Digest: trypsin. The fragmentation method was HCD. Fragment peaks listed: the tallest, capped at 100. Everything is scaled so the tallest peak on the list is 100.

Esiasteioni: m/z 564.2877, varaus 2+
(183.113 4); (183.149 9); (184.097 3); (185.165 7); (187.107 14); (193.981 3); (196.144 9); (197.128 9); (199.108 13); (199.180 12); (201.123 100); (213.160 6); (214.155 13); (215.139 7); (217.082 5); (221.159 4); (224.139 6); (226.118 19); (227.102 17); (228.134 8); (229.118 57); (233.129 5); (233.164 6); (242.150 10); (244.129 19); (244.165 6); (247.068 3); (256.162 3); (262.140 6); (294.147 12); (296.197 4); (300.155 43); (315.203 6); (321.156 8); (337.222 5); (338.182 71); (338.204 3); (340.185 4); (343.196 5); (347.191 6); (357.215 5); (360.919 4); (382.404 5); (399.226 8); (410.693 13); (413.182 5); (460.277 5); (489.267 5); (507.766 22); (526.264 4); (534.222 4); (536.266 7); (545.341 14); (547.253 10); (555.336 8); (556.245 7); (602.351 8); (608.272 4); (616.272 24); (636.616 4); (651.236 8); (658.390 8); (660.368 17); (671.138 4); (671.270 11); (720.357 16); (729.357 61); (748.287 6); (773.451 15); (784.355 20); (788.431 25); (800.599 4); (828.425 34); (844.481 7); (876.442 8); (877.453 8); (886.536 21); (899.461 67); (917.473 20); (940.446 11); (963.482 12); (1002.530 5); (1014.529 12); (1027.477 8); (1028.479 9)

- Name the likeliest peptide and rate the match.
  1. DIAVLYDYR (prob. 99%)

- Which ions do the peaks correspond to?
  [(201.12, "a2"), (338.18, "y2"), (899.46, "y7"), (729.36, "y5"), (229.12, "b2"), (300.16, "b3"), (828.43, "y6"), (616.27, "y4"), (321.16, "y2-NH3"), (399.23, "b4"), (185.17, "int. VL-CO"), (213.16, "int. VL")]
Looks chimeric with: VSGVLDDFM[Oxidation]K, charge 2, m/z 563.78; its peaks: b2 187.11, b3 244.13, y2 294.15, b4 343.20, y4 556.25, y5 671.27, y6 784.36, y8 940.45, y9 1027.48